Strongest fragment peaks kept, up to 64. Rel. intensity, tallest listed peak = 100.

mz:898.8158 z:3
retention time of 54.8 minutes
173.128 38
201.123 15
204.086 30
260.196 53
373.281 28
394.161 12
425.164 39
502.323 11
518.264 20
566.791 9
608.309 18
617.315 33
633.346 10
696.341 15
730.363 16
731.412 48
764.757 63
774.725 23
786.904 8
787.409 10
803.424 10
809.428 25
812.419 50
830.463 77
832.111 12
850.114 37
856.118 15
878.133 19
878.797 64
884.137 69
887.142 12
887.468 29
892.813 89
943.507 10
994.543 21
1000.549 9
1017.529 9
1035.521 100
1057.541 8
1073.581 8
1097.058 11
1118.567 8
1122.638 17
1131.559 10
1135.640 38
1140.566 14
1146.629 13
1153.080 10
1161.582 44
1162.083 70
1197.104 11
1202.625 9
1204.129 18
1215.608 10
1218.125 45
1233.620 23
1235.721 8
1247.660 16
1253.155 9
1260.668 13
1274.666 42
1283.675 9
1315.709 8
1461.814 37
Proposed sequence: SISDHRLPEPTPEIKEEVLEILK with a sodium ion in place of a proton (+21.982 Da); the site is not settled, 90%
Peak assignments: {"173.13": "a2", "201.12": "b2", "260.20": "y2", "373.28": "y3", "502.32": "y4", "518.26": "b9++", "566.79": "b10++", "608.31": "b11-H2O++", "617.32": "b11++", "696.34": "b6", "730.36": "b13++", "731.41": "y12++", "786.90": "b14++", "787.41": "b14++ iso1", "809.43": "b7", "830.46": "y14++", "832.11": "y21+++", "892.81": "p-H2O+++", "943.51": "y16++", "994.54": "y8", "1035.52": "b9", "1097.06": "b19++", "1122.64": "y9", "1146.63": "y19++", "1161.58": "b20++", "1162.08": "b20++ iso1", "1215.61": "b11-H2O", "1218.13": "b21++", "1233.62": "b11", "1235.72": "y10", "1247.66": "y21++", "1274.67": "b22++", "1461.81": "y12"}

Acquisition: The sample was taken from Arabidopsis thaliana. The study investigates how N-glycosylation of the plant receptor kinase MIK2 promotes recognition of SCOOP peptides and co-receptor BAK1 binding. MIK2-HA was immunopurified from transgenic Arabidopsis seedlings and its N-glycosylation sites were mapped by LC-MS/MS; a single run is provided. The sample: material: seedlings, MIK2-HA gel band; genotype: 35S::MIK2-HA overexpression; time: 2 weeks; medium: 1/2 MS plates; extract: anti-HA immunoprecipitation, in-gel trypsin digest. The proteins had been digested by trypsin. Setup: Orbitrap Fusion Lumos, HCD.